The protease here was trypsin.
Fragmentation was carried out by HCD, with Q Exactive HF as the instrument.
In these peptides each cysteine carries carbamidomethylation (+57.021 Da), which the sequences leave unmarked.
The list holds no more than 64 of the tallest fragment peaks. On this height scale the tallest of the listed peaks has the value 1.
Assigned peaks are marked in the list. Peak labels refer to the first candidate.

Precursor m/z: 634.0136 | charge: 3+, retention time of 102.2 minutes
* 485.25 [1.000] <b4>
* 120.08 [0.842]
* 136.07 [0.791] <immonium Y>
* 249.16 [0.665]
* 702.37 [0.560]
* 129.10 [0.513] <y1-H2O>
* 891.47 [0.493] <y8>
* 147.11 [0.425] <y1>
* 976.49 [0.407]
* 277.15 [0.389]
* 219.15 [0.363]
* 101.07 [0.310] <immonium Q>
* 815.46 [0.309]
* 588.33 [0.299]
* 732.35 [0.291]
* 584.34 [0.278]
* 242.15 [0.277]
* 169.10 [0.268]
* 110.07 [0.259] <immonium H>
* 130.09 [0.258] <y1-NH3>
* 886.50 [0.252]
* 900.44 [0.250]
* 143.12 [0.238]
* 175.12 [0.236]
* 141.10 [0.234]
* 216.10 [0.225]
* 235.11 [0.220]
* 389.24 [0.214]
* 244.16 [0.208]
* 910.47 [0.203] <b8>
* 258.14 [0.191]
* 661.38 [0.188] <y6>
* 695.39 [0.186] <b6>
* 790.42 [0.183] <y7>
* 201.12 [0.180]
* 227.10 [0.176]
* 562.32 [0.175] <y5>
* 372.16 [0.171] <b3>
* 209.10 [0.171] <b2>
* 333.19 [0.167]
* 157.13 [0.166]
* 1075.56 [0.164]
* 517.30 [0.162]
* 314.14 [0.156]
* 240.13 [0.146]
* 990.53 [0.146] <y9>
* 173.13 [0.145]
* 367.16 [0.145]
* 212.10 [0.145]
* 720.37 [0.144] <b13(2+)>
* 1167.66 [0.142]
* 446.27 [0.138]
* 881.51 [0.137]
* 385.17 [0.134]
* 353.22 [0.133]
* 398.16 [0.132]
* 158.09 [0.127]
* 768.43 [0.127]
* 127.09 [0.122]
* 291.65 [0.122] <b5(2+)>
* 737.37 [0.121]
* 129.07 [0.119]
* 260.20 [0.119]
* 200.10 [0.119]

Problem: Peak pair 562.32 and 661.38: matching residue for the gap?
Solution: That is a gap of 99.06, so it matches valine (V) (residue mass 99.07).

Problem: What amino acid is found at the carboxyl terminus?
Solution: K, lysine.

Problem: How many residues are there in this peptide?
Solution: The peptide is 17 residues long.

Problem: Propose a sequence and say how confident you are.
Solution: HAYIPISQVTEVTNTVK (almost certain)
Likely co-fragmented peptide: LYAPESAPALALNAQIEK/3 at m/z 633.68, with 277.15: b2 | 389.24: y3 | 588.33: y5 | 702.37: y6 | 732.35: b7 | 815.46: y7 | 900.44: b9 | 1167.66: y11